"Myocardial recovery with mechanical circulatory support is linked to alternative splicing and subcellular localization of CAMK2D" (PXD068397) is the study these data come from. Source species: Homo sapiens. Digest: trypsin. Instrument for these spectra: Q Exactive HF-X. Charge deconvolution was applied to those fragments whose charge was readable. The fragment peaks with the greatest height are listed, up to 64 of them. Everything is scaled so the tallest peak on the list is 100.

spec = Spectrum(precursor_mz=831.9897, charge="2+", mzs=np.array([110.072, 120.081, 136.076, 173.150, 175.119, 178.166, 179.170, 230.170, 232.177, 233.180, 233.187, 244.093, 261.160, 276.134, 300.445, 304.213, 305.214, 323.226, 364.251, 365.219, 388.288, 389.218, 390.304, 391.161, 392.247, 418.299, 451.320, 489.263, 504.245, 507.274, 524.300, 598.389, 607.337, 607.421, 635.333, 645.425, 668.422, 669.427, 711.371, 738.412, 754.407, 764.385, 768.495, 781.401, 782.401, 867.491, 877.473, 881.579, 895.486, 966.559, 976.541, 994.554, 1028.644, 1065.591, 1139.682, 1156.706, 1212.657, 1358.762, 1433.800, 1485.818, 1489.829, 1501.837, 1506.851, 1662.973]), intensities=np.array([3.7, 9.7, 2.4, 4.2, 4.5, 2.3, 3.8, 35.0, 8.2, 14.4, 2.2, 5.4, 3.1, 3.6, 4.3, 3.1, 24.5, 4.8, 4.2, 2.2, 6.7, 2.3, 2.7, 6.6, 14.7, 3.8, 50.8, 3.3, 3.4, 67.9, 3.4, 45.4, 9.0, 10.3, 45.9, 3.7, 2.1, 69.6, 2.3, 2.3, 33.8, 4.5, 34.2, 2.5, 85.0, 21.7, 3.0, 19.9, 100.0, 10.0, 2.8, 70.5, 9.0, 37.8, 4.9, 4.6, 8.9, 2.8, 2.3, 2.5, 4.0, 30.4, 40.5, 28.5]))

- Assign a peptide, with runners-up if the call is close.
  [TMTpro]-SDQFLVAFK[TMTpro] (high)

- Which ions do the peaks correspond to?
  immonium F: 120.081
internal-DQ: 244.093
internal-FL: 261.160
internal-QF: 276.134
tag ion: 305.214
a1: 364.251
internal-QFL: 389.218
internal-DQF: 391.161
b1: 392.247
y1: 451.320
b2-H2O: 489.263
internal-DQFL: 504.245
b2: 507.274
y2: 598.389
a3: 607.337
b3: 635.333
y3: 669.427
a4: 754.407
b4-H2O: 764.385
y4: 768.495
b4: 782.401
a5: 867.491
b5-H2O: 877.473
y5: 881.579
b5: 895.486
a6: 966.559
b6-H2O: 976.541
b6: 994.554
y6: 1028.644
b7: 1065.591
y7-NH3: 1139.682
y7: 1156.706
b8: 1212.657
precursor: 1662.973

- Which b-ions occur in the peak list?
  b1, b2, b3, b4, b5, b6, b7 and b8.

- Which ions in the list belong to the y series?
  y1, y2, y3, y4, y5, y6 and y7.